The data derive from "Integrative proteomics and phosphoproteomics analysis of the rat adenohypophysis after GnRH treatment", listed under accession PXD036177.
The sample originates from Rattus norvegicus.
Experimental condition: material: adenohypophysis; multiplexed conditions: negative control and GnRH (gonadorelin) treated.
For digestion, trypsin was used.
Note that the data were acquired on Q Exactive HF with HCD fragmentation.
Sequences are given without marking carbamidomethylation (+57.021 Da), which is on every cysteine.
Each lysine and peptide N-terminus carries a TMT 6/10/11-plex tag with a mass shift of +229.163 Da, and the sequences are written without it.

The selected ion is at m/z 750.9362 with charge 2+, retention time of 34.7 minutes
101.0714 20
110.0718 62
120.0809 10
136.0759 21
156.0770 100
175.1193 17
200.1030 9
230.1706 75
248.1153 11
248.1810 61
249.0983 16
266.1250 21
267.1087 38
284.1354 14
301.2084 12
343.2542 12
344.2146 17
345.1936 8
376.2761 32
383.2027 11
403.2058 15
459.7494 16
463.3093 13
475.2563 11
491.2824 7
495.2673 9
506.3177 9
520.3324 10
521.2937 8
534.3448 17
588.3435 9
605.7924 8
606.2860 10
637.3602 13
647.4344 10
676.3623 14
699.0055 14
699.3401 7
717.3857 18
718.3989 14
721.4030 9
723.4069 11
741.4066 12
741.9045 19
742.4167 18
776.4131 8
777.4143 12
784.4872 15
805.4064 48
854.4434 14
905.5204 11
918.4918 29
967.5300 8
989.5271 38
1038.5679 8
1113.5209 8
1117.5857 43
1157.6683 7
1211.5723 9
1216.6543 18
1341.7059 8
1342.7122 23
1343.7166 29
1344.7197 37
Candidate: NMLEHLASK (99%)
PTMs: only the fixed ones | Calculated mass: 1499.8536 Da | Error: +2.8 ppm | Residues the ladder does not order: none
What each peak is: 110.0718 = Imm-H, 230.1706 = intact tag, 344.2146 = b1, 376.2761 = y1, 463.3093 = y2, 475.2563 = b2, 534.3448 = y3, 588.3435 = b3, 647.4344 = y4, 717.3857 = b4, 742.4167 = precursor-NH3^2, 784.4872 = y5, 854.4434 = b5, 967.5300 = b6, 1038.5679 = b7, 1157.6683 = y8